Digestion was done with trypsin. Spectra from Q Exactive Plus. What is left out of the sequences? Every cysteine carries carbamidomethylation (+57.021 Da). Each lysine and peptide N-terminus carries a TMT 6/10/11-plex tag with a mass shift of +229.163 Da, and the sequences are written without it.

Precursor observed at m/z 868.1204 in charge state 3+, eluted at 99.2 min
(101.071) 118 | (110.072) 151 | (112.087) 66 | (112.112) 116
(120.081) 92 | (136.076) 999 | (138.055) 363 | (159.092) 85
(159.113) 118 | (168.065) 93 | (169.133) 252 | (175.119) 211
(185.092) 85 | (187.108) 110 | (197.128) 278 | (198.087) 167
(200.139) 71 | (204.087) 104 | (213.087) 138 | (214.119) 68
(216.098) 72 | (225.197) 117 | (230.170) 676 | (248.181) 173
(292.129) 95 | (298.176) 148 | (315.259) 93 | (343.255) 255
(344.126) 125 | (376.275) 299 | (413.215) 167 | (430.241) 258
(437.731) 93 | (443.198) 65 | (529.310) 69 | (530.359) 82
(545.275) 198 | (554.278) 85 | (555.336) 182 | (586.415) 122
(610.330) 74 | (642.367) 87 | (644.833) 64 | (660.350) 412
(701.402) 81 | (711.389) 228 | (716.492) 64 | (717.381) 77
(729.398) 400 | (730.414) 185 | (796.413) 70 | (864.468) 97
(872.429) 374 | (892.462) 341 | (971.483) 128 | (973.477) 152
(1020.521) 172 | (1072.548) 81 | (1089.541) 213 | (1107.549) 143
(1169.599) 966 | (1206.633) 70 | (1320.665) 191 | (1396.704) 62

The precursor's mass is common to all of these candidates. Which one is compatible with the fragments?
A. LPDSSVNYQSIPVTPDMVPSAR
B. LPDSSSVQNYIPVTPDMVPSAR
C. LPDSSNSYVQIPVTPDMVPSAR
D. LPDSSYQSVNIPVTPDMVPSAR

Selected: D, LPDSSYQSVNIPVTPDMVPSAR.

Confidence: near certain
Fragment ions:
m/z 101.071: imm. Q
m/z 112.087: imm. R-NH3
m/z 136.076: imm. Y
m/z 159.113: internal-SV-CO
m/z 169.133: internal-PV-CO
m/z 175.119: y1
m/z 185.092: internal-PS
m/z 187.108: internal-SV
m/z 197.128: internal-PV
m/z 198.087: internal-QS-H2O
m/z 213.087: internal-PD
m/z 214.119: internal-VN
m/z 216.098: internal-QS
m/z 230.170: intact tag
m/z 292.129: internal-YQ
m/z 298.176: internal-PVT
m/z 315.259: a1
m/z 343.255: b1
m/z 344.126: internal-PDM
m/z 413.215: y4-NH3
m/z 430.241: y4
m/z 443.198: internal-PDMV
m/z 529.310: y5
m/z 555.336: b3
m/z 642.367: b4
m/z 660.350: y6
m/z 701.402: a5
m/z 711.389: b5-H2O
m/z 729.398: b5
m/z 864.468: a6
m/z 872.429: y8
m/z 892.462: b6
m/z 973.477: y9
m/z 1020.521: b7
m/z 1072.548: y10
m/z 1089.541: b8-H2O
m/z 1107.549: b8
m/z 1169.599: y11
m/z 1320.665: b10